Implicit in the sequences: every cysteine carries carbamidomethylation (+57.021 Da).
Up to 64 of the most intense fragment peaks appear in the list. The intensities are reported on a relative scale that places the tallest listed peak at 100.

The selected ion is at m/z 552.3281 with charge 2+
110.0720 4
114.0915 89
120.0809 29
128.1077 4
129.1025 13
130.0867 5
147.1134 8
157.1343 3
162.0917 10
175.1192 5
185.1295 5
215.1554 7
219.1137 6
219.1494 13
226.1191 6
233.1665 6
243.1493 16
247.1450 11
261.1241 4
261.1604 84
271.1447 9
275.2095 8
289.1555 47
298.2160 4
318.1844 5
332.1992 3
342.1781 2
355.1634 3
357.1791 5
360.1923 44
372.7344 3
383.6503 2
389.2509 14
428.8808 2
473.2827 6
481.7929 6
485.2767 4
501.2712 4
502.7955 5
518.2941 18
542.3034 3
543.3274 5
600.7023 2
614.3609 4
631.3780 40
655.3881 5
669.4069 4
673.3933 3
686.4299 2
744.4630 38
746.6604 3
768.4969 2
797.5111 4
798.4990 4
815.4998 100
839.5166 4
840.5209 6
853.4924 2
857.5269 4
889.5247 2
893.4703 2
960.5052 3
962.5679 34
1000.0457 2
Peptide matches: {"[Acetyl]-VFAILENKK": "99%"}
Modified residues: acetylation on the N-terminus; Chemical formula: C52H86N12O14; Cleavages seen: 8 of 8; Protein: Tenascin (TNC, P24821); Organism: Homo sapiens; Precursor neutral mass: 1102.642 Da
Matched peaks:
m/z 147.1134: y1
m/z 275.2095: y2
m/z 389.2509: y3
m/z 518.2941: y4
m/z 631.3780: y5
m/z 744.4630: y6
m/z 372.7344: y6^2+
m/z 815.4998: y7
m/z 962.5679: y8
m/z 481.7929: y8^2+
m/z 289.1555: b2
m/z 360.1923: b3
m/z 129.1025: y1-H2O
m/z 130.0867: y1-NH3
m/z 501.2712: y4-NH3
m/z 271.1447: b2-H2O
m/z 342.1781: b3-H2O
m/z 114.0915: a1
m/z 261.1604: a2
m/z 332.1992: a3
m/z 543.3274: p-H2O^2+
m/z 157.1343: AI-CO internal
m/z 185.1295: AI internal
m/z 219.1137: FA internal
m/z 357.1791: LEN internal
m/z 120.0809: imm(F)

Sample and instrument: The sample material stems from Homo sapiens. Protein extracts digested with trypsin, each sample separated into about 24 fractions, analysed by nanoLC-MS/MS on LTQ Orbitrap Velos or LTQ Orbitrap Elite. enzyme=trypsin. Fragmentation technique: HCD.